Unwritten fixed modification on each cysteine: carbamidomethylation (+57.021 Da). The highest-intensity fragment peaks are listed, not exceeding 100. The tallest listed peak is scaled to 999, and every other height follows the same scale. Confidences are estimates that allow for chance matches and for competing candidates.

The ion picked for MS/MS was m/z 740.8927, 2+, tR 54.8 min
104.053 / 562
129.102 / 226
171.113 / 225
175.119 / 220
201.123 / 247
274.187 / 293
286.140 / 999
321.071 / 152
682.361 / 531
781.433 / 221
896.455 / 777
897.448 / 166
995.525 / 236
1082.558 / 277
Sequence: IGDLSVDVAAHEVR
Chance of being right: 0.99
Chemical formula: C63H105N19O22
Calculated mass: 1479.7682 Da
Share of listed intensity explained: 78%
Cleavages seen: 9 of 13
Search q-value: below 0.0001
Neutral mass: 1479.771 Da
Peaks accounted for: {"b2+": 171.113, "y1+": 175.119, "int. LS": 201.123, "y2+": 274.187, "b3+": 286.140, "y6+": 682.361, "y7+": 781.433, "y8+": 896.455, "y9+": 995.525, "y10+": 1082.558}

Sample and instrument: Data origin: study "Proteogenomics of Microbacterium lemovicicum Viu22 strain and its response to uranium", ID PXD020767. The sample originates from Microbacterium sp. LEw-1055. Sample conditions: strain: Viu22. The proteins had been digested by trypsin. The spectra were recorded on Q Exactive HF.